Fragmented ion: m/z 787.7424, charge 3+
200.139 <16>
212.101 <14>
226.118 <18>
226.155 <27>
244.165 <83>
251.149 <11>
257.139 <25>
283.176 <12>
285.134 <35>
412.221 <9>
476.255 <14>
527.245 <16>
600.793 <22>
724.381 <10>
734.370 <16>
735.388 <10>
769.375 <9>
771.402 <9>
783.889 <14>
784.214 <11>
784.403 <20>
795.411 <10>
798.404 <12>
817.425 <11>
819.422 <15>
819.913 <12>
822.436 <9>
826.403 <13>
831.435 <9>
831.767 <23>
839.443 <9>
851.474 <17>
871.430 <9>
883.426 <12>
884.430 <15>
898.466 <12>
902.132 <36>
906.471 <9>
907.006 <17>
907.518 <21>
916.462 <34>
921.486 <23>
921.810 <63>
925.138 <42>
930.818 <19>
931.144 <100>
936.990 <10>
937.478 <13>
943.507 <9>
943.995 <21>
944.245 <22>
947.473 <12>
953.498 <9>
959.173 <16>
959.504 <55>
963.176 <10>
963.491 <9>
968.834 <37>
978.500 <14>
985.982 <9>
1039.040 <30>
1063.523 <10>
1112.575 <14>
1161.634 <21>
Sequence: HFSLAATRSNDPVAVAFADMLK (prob. 0.90)
Modified residues: none; Precursor error: +4.5 ppm; Cleavages seen: 8 of 21; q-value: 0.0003; Protein: Tropomodulin-3 (Tmod3, Q9JHJ0); Protein positions: 231-252; Residues whose order the peaks leave open: S3-T7, R8-D11, P12-A14, F17-D19, M20-K22
Assigned peaks:
200.139 <16> ?
212.101 <14> ?
226.118 <18> ?
226.155 <27> ?
244.165 <83> ?
251.149 <11> ?
257.139 <25> a2
283.176 <12> ?
285.134 <35> b2
412.221 <9> ?
476.255 <14> ?
527.245 <16> ?
600.793 <22> b11^2
724.381 <10> ?
734.370 <16> b14^2
735.388 <10> ?
769.375 <9> ?
771.402 <9> ?
783.889 <14> ?
784.214 <11> ?
784.403 <20> ?
795.411 <10> y7
798.404 <12> ?
817.425 <11> y15^2
819.422 <15> b16^2
819.913 <12> ?
822.436 <9> ?
826.403 <13> ?
831.435 <9> ?
831.767 <23> ?
839.443 <9> ?
851.474 <17> ?
871.430 <9> ?
883.426 <12> ?
884.430 <15> ?
898.466 <12> ?
902.132 <36> ?
906.471 <9> ?
907.006 <17> ?
907.518 <21> ?
916.462 <34> ?
921.486 <23> ?
921.810 <63> ?
925.138 <42> ?
930.818 <19> ?
931.144 <100> ?
936.990 <10> ?
937.478 <13> ?
943.507 <9> ?
943.995 <21> ?
944.245 <22> ?
947.473 <12> ?
953.498 <9> b9-18
959.173 <16> ?
959.504 <55> ?
963.176 <10> ?
963.491 <9> ?
968.834 <37> ?
978.500 <14> ?
985.982 <9> b19^2
1039.040 <30> y20^2
1063.523 <10> ?
1112.575 <14> y21^2
1161.634 <21> y11

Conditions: Source organism: Mus musculus. Conditions of this sample: strain: NRAS-mutated mouse melanoma cells; material: cultured melanoma cells; medium: HAM F-12 with 10% fetal bovine serum; extract: anti-ARAF immunoprecipitation, on-bead tryptic digest. Enzyme used for proteolysis: trypsin. Recorded with HCD fragmentation (instrument: Q Exactive HF-X).